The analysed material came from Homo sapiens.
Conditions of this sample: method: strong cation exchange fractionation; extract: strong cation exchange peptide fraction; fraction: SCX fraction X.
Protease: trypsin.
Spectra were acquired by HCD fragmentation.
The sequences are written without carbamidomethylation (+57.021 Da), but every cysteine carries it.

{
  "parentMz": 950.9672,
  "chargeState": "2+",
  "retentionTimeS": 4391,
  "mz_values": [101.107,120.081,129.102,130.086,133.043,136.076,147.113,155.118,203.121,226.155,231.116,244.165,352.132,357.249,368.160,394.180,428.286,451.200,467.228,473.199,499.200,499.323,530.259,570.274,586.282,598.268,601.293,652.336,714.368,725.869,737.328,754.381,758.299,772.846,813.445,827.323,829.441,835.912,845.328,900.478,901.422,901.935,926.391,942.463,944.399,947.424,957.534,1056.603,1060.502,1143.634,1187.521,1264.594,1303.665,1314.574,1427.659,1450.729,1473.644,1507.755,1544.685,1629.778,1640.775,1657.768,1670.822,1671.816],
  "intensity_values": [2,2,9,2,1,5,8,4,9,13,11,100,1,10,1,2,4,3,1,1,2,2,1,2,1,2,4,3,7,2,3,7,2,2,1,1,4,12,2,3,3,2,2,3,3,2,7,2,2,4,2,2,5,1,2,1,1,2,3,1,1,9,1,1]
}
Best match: VMYGFCSVKDSQAALPK
Assignment confidence: 99%
From protein: Drebrin (DBN1, Q16643); Position in protein: 63-79; Taxon: Homo sapiens; Neutral mass: 1899.920 Da; Stretches of unproven order: V1-M2, S11-Q12
Peak identities: 244.17 = y2 | 226.16 = y2-H2O | 835.91 = y15++ | 231.12 = b2 | 357.25 = y3 | 129.10 = y1-H2O | 203.12 = a2 | 1657.77 = b15 | 147.11 = y1 | 957.53 = y9 | 754.38 = y14++ | 136.08 = immonium Y | 1303.67 = y12 | 1143.63 = y11 | 829.44 = y8 | 428.29 = y4 | 737.33 = b13++ | 1544.69 = b14 | 451.20 = b4 | 944.40 = b8 | 652.34 = y12++ | 725.87 = y13++ | 499.32 = y5 | 120.08 = immonium F | 1187.52 = b10 | 598.27 = b5 | 1507.76 = y14 | 570.27 = a5 | 1056.60 = y10 | 130.09 = y1-NH3 | 772.85 = b14++ | 758.30 = b6 | 845.33 = b7 | 926.39 = b8-H2O | 394.18 = b3 | 101.11 = immonium K | 499.20 = internal-MYGF | 368.16 = internal-YGF | 1671.82 = y15 13C | 133.04 = immonium C(cam) | 1473.64 = b13 | 1670.82 = y15 | 1629.78 = a15 | 352.13 = internal-MYG | 827.32 = b7-H2O | 1450.73 = y13